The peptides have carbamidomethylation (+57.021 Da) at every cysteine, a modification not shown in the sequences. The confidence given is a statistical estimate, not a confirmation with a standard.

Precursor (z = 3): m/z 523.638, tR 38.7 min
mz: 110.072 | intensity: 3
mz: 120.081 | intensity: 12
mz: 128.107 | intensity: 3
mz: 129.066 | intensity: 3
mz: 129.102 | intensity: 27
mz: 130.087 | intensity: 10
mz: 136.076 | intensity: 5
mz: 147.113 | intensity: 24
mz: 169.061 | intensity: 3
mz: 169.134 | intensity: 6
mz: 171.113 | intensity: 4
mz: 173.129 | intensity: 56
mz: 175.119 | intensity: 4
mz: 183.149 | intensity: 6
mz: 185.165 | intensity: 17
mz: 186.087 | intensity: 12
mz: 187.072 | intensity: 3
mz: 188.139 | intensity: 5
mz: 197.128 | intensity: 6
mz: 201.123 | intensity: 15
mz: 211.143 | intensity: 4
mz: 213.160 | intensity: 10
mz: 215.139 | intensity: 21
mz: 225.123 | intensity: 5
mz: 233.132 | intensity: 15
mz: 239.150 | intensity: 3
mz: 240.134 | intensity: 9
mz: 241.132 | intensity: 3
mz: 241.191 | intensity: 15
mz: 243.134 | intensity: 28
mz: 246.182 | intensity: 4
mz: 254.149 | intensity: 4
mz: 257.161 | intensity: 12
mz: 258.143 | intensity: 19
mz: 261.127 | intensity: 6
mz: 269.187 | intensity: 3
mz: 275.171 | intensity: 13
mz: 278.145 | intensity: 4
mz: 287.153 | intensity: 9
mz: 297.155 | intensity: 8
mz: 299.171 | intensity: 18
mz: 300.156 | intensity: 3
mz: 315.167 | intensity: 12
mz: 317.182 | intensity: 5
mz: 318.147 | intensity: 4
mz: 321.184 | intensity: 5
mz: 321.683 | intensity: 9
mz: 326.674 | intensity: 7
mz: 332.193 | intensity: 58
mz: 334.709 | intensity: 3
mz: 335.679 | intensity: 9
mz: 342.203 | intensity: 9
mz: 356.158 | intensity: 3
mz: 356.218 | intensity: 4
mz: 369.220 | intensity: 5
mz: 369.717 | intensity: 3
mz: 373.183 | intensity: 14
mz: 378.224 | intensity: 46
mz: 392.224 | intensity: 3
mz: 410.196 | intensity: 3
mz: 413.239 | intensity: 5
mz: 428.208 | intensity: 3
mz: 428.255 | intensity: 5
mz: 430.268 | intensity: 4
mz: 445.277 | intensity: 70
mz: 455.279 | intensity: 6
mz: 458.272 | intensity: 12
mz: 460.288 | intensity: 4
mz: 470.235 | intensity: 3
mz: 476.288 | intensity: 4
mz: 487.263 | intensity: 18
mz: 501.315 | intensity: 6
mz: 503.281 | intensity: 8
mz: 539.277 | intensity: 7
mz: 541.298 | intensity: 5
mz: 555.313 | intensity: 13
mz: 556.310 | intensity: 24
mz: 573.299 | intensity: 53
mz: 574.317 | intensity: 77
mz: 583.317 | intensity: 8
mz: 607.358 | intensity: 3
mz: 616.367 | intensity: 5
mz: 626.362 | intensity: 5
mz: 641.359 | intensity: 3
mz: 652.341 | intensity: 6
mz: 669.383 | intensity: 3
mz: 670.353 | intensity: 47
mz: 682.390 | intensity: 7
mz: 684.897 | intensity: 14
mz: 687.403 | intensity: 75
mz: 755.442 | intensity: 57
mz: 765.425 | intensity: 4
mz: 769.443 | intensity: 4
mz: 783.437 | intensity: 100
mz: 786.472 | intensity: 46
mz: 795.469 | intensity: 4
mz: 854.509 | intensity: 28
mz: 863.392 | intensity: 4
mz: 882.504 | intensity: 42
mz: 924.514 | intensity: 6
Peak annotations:
| m/z | ion |
|---|---|
| 147.113 | y(1) |
| 275.171 | y(2) |
| 332.193 | y(3) |
| 445.277 | y(4) |
| 574.317 | y(5) |
| 687.403 | y(6) |
| 786.472 | y(7) |
| 684.897 | y(12)^2+ |
| 201.123 | b(2) |
| 458.272 | b(4) |
| 573.299 | b(5) |
| 287.153 | b(5)^2+ |
| 670.353 | b(6) |
| 335.679 | b(6)^2+ |
| 783.437 | b(7) |
| 392.224 | b(7)^2+ |
| 882.504 | b(8) |
| 129.102 | y(1)-H2O |
| 130.087 | y(1)-NH3 |
| 257.161 | y(2)-H2O |
| 258.143 | y(2)-NH3 |
| 315.167 | y(3)-NH3 |
| 428.255 | y(4)-NH3 |
| 556.310 | y(5)-H2O |
| 769.443 | y(7)-NH3 |
| 278.145 | b(5)-H2O^2+ |
| 652.341 | b(6)-H2O |
| 326.674 | b(6)-H2O^2+ |
| 765.425 | b(7)-H2O |
| 173.129 | a(2) |
| 755.442 | a(7) |
| 854.509 | a(8) |
| 171.113 | internal LG |
| 183.149 | internal PL-CO |
| 185.165 | internal LV-CO |
| 186.087 | internal GQ |
| 197.128 | internal LT-H2O |
| 211.143 | internal PL |
| 213.160 | internal LV |
| 215.139 | internal LT |
| 225.123 | internal IE-H2O |
| 243.134 | internal IE |
| 299.171 | internal LGQ |
| 300.156 | internal ELG |
| 342.203 | internal VIE |
| 356.218 | internal IEL |
| 373.183 | internal TRD |
| 413.239 | internal IELG |
| 470.235 | internal TRDP |
Possible sequences:
  SLTRDPLVIELGQK - 99%
Molecular formula: C69H121N19O22
Calculated mass: 1567.8934 Da
Matched intensity: 77%
Bond coverage: 11 of 13
Residues whose order the peaks leave open: S1-L2, T3-R4

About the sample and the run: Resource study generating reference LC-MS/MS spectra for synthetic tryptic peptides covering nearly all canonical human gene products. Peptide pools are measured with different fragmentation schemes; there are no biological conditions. Sample details: run type: standard. Frag. method: HCD. Sample: chemically synthesised peptides.